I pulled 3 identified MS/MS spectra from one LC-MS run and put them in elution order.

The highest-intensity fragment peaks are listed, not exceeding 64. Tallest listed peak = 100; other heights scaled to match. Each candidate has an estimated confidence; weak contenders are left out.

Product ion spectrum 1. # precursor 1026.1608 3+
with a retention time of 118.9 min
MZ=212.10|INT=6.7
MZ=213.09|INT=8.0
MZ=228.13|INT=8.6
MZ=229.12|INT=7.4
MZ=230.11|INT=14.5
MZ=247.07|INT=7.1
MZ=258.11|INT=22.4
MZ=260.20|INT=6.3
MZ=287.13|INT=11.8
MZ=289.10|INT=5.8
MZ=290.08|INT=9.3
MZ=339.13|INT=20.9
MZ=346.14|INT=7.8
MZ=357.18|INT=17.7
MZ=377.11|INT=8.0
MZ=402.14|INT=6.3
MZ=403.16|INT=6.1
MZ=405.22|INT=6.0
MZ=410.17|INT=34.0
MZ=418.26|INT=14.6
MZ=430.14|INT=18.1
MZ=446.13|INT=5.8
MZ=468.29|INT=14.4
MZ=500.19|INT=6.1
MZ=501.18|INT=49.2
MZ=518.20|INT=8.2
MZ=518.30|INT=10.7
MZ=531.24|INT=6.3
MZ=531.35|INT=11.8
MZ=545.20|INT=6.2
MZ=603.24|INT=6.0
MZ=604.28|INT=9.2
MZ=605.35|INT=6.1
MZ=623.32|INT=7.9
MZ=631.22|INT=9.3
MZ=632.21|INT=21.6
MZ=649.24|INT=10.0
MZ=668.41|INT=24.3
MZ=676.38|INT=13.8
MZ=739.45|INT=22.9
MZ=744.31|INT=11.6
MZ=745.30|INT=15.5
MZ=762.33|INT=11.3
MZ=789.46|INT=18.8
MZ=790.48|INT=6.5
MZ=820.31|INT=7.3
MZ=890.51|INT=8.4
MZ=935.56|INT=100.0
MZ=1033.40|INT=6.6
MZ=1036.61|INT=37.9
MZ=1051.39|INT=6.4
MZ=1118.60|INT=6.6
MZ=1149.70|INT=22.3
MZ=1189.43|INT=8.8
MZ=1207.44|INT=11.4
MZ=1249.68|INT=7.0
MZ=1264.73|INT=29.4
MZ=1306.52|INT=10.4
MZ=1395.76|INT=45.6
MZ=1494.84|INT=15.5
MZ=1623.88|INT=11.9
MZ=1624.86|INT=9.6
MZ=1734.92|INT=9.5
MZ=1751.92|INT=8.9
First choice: QTGC[+57.0215]AMLC[+57.0215]ESSVQEVMDLTPVAHLSAIK isolated at M+1 (0.99)
Intensity explained: 77% | Bond coverage: 19 of 27
Fragment annotation:
MZ=212.10|INT=6.7 "b2-H2O+"
MZ=213.09|INT=8.0 "b2-NH3+"
MZ=228.13|INT=8.6 "int VQ"
MZ=229.12|INT=7.4 "int EV"
MZ=230.11|INT=14.5 "b2+"
MZ=247.07|INT=7.1 "int MD"
MZ=258.11|INT=22.4 "int QE"
MZ=260.20|INT=6.3 "y2+"
MZ=287.13|INT=11.8 "b3+"
MZ=289.10|INT=5.8 "int GC[+57.0215]A"
MZ=290.08|INT=9.3 "int C[+57.0215]E"
MZ=339.13|INT=20.9 "unassigned"
MZ=346.14|INT=7.8 "int VMD"
MZ=357.18|INT=17.7 "int VQE"
MZ=377.11|INT=8.0 "int C[+57.0215]ES"
MZ=402.14|INT=6.3 "unassigned"
MZ=403.16|INT=6.1 "int LC[+57.0215]E"
MZ=405.22|INT=6.0 "int PVAH"
MZ=410.17|INT=34.0 "unassigned"
MZ=418.26|INT=14.6 "y4+"
MZ=430.14|INT=18.1 "b4-NH3+"
MZ=446.13|INT=5.8 "unassigned"
MZ=468.29|INT=14.4 "y9++"
MZ=500.19|INT=6.1 "b5-H2O+"
MZ=501.18|INT=49.2 "b5-NH3+"
MZ=518.20|INT=8.2 "b5+"
MZ=518.30|INT=10.7 "int PVAHL"
MZ=531.24|INT=6.3 "unassigned"
MZ=531.35|INT=11.8 "y5+"
MZ=545.20|INT=6.2 "unassigned"
MZ=603.24|INT=6.0 "unassigned"
MZ=604.28|INT=9.2 "unassigned"
MZ=605.35|INT=6.1 "unassigned"
MZ=623.32|INT=7.9 "unassigned"
MZ=631.22|INT=9.3 "unassigned"
MZ=632.21|INT=21.6 "b6-NH3+"
MZ=649.24|INT=10.0 "b6+"
MZ=668.41|INT=24.3 "y6+"
MZ=676.38|INT=13.8 "unassigned"
MZ=739.45|INT=22.9 "y7+"
MZ=744.31|INT=11.6 "b7-H2O+"
MZ=745.30|INT=15.5 "b7-NH3+"
MZ=762.33|INT=11.3 "b7+"
MZ=789.46|INT=18.8 "unassigned"
MZ=790.48|INT=6.5 "unassigned"
MZ=820.31|INT=7.3 "unassigned"
MZ=890.51|INT=8.4 "unassigned"
MZ=935.56|INT=100.0 "y9+"
MZ=1033.40|INT=6.6 "b9-H2O+"
MZ=1036.61|INT=37.9 "y10+"
MZ=1051.39|INT=6.4 "b9+"
MZ=1118.60|INT=6.6 "unassigned"
MZ=1149.70|INT=22.3 "y11+"
MZ=1189.43|INT=8.8 "unassigned"
MZ=1207.44|INT=11.4 "unassigned"
MZ=1249.68|INT=7.0 "unassigned"
MZ=1264.73|INT=29.4 "y12+"
MZ=1306.52|INT=10.4 "b12-H2O+"
MZ=1395.76|INT=45.6 "y13+"
MZ=1494.84|INT=15.5 "y14+"
MZ=1623.88|INT=11.9 "y15+"
MZ=1624.86|INT=9.6 "unassigned"
MZ=1734.92|INT=9.5 "y16-NH3+"
MZ=1751.92|INT=8.9 "y16+"

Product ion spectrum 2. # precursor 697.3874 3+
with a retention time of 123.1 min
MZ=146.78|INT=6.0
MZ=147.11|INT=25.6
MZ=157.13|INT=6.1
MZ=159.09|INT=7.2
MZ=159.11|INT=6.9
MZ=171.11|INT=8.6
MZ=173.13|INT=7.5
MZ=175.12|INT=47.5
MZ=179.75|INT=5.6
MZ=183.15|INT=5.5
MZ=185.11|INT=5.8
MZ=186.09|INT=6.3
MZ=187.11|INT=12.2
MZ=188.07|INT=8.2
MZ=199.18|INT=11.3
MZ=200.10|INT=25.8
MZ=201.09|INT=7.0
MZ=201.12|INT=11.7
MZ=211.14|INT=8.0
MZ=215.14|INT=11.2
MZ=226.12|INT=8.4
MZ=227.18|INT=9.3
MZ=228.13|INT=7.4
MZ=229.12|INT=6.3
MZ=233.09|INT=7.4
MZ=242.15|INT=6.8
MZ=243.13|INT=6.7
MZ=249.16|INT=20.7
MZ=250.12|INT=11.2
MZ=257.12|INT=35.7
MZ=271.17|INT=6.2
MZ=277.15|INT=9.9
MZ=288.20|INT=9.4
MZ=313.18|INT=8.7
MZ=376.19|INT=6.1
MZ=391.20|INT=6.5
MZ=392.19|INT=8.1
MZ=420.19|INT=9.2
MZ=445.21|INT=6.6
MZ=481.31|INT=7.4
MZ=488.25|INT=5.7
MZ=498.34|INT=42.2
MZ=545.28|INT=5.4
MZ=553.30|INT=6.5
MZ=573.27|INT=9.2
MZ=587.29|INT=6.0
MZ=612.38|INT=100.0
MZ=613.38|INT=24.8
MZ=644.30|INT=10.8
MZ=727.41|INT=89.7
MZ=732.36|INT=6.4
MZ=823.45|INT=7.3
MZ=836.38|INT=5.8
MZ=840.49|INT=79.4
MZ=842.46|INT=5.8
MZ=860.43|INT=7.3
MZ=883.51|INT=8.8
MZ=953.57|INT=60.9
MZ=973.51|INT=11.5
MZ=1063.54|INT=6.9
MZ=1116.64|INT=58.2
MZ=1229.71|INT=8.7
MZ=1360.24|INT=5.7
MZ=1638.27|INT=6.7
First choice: AANYLGAAQLYLLDNPLLR isolated at M+1 (0.99)
Intensity explained: 74% | Bond coverage: 12 of 18
Fragment annotation:
MZ=146.78|INT=6.0 "unassigned"
MZ=147.11|INT=25.6 "unassigned"
MZ=157.13|INT=6.1 "unassigned"
MZ=159.09|INT=7.2 "unassigned"
MZ=159.11|INT=6.9 "unassigned"
MZ=171.11|INT=8.6 "int LG"
MZ=173.13|INT=7.5 "unassigned"
MZ=175.12|INT=47.5 "y1+"
MZ=179.75|INT=5.6 "unassigned"
MZ=183.15|INT=5.5 "int PL-CO"
MZ=185.11|INT=5.8 "unassigned"
MZ=186.09|INT=6.3 "int AN"
MZ=187.11|INT=12.2 "unassigned"
MZ=188.07|INT=8.2 "unassigned"
MZ=199.18|INT=11.3 "int LL-CO"
MZ=200.10|INT=25.8 "int AQ"
MZ=201.09|INT=7.0 "unassigned"
MZ=201.12|INT=11.7 "int LD-CO"
MZ=211.14|INT=8.0 "int PL"
MZ=215.14|INT=11.2 "unassigned"
MZ=226.12|INT=8.4 "unassigned"
MZ=227.18|INT=9.3 "int LL"
MZ=228.13|INT=7.4 "unassigned"
MZ=229.12|INT=6.3 "int LD"
MZ=233.09|INT=7.4 "unassigned"
MZ=242.15|INT=6.8 "int QL"
MZ=243.13|INT=6.7 "unassigned"
MZ=249.16|INT=20.7 "int YL-CO"
MZ=250.12|INT=11.2 "unassigned"
MZ=257.12|INT=35.7 "b3+"
MZ=271.17|INT=6.2 "y2-NH3+"
MZ=277.15|INT=9.9 "int YL"
MZ=288.20|INT=9.4 "y2+"
MZ=313.18|INT=8.7 "int AQL"
MZ=376.19|INT=6.1 "unassigned"
MZ=391.20|INT=6.5 "int NYL"
MZ=392.19|INT=8.1 "a4+"
MZ=420.19|INT=9.2 "b4+"
MZ=445.21|INT=6.6 "unassigned"
MZ=481.31|INT=7.4 "y4-NH3+"
MZ=488.25|INT=5.7 "unassigned"
MZ=498.34|INT=42.2 "y4+"
MZ=545.28|INT=5.4 "unassigned"
MZ=553.30|INT=6.5 "unassigned"
MZ=573.27|INT=9.2 "b6-NH3+"
MZ=587.29|INT=6.0 "unassigned"
MZ=612.38|INT=100.0 "y5+"
MZ=613.38|INT=24.8 "unassigned"
MZ=644.30|INT=10.8 "b7-NH3+"
MZ=727.41|INT=89.7 "y6+"
MZ=732.36|INT=6.4 "b8+"
MZ=823.45|INT=7.3 "unassigned"
MZ=836.38|INT=5.8 "unassigned"
MZ=840.49|INT=79.4 "y7+"
MZ=842.46|INT=5.8 "unassigned"
MZ=860.43|INT=7.3 "b9+"
MZ=883.51|INT=8.8 "unassigned"
MZ=953.57|INT=60.9 "y8+"
MZ=973.51|INT=11.5 "b10+"
MZ=1063.54|INT=6.9 "unassigned"
MZ=1116.64|INT=58.2 "y9+"
MZ=1229.71|INT=8.7 "y10+"
MZ=1360.24|INT=5.7 "unassigned"
MZ=1638.27|INT=6.7 "unassigned"

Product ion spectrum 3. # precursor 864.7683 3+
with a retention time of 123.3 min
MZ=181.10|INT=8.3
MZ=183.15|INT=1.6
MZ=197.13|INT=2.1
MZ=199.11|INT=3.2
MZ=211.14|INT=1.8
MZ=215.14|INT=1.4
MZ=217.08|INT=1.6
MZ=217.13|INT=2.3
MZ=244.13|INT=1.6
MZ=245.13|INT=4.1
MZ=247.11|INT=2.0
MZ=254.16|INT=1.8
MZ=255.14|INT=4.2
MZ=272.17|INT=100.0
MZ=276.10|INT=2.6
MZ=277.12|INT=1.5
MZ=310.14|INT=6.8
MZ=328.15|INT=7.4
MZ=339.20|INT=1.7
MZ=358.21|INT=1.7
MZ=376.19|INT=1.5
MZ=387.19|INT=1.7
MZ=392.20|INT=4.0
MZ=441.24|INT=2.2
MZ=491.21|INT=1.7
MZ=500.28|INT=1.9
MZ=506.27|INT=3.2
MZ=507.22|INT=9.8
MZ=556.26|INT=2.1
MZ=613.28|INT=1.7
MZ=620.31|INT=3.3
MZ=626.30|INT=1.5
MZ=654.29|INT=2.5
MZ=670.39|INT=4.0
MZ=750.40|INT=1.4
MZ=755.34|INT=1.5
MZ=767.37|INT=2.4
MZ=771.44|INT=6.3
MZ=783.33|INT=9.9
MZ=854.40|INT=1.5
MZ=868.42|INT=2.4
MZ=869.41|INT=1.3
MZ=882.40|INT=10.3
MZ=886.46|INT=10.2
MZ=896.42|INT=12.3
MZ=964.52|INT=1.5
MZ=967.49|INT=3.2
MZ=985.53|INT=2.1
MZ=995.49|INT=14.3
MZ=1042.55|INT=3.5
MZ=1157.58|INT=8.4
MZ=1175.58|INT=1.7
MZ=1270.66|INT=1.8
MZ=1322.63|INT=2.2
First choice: IPFFDFEVPTELN[+0.9840]GVDTGILDPR (0.90)
Intensity explained: 89% | Bond coverage: 16 of 22
Fragment annotation:
MZ=181.10|INT=8.3 "int PT-H2O"
MZ=183.15|INT=1.6 "a2+"
MZ=197.13|INT=2.1 "int VP"
MZ=199.11|INT=3.2 "int PT"
MZ=211.14|INT=1.8 "b2+"
MZ=215.14|INT=1.4 "unassigned"
MZ=217.08|INT=1.6 "int DT"
MZ=217.13|INT=2.3 "int PF-CO"
MZ=244.13|INT=1.6 "unassigned"
MZ=245.13|INT=4.1 "int PF"
MZ=247.11|INT=2.0 "unassigned"
MZ=254.16|INT=1.8 "y2-H2O+"
MZ=255.14|INT=4.2 "y2-NH3+"
MZ=272.17|INT=100.0 "y2+"
MZ=276.10|INT=2.6 "unassigned"
MZ=277.12|INT=1.5 "int FE"
MZ=310.14|INT=6.8 "int PTE-H2O"
MZ=328.15|INT=7.4 "int PTE"
MZ=339.20|INT=1.7 "unassigned"
MZ=358.21|INT=1.7 "b3+"
MZ=376.19|INT=1.5 "int FEV"
MZ=387.19|INT=1.7 "y3+"
MZ=392.20|INT=4.0 "int PFF"
MZ=441.24|INT=2.2 "int PTEL"
MZ=491.21|INT=1.7 "int DFEV"
MZ=500.28|INT=1.9 "y4+"
MZ=506.27|INT=3.2 "unassigned"
MZ=507.22|INT=9.8 "int PFFD"
MZ=556.26|INT=2.1 "int PTELN[+0.9840]"
MZ=613.28|INT=1.7 "int PTELN[+0.9840]G"
MZ=620.31|INT=3.3 "b5+"
MZ=626.30|INT=1.5 "unassigned"
MZ=654.29|INT=2.5 "int PFFDF"
MZ=670.39|INT=4.0 "y6+"
MZ=750.40|INT=1.4 "unassigned"
MZ=755.34|INT=1.5 "unassigned"
MZ=767.37|INT=2.4 "b6+"
MZ=771.44|INT=6.3 "y7+"
MZ=783.33|INT=9.9 "int PFFDFE"
MZ=854.40|INT=1.5 "unassigned"
MZ=868.42|INT=2.4 "a7+"
MZ=869.41|INT=1.3 "unassigned"
MZ=882.40|INT=10.3 "unassigned"
MZ=886.46|INT=10.2 "y8+"
MZ=896.42|INT=12.3 "b7+"
MZ=964.52|INT=1.5 "unassigned"
MZ=967.49|INT=3.2 "a8+"
MZ=985.53|INT=2.1 "y9+"
MZ=995.49|INT=14.3 "b8+"
MZ=1042.55|INT=3.5 "y10+"
MZ=1157.58|INT=8.4 "y11+"
MZ=1175.58|INT=1.7 "b10-H2O+"
MZ=1270.66|INT=1.8 "y12+"
MZ=1322.63|INT=2.2 "b11+"

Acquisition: Multi-omics study (metagenomics, metatranscriptomics, metabolomics and metaproteomics) of fecal microbiomes from people with Parkinson's disease, people with idiopathic REM sleep behaviour disorder (a prodrome of Parkinson's disease) and healthy controls. These runs are label-free metaproteomics of stool samples, aimed at functional differences of the gut microbiome between the groups. Fecal proteins reduced (DTT), alkylated (iodoacetamide), SP3 bead clean-up, trypsin digestion, two peptide elution fractions; nanoLC on Acclaim PepMap C18 coupled via TriVersa NanoMate to Q Exactive HF, full MS 350-1550 m/z at 120,000 resolution, label-free. Protein digestion was performed with trypsin. Run on Q Exactive HF.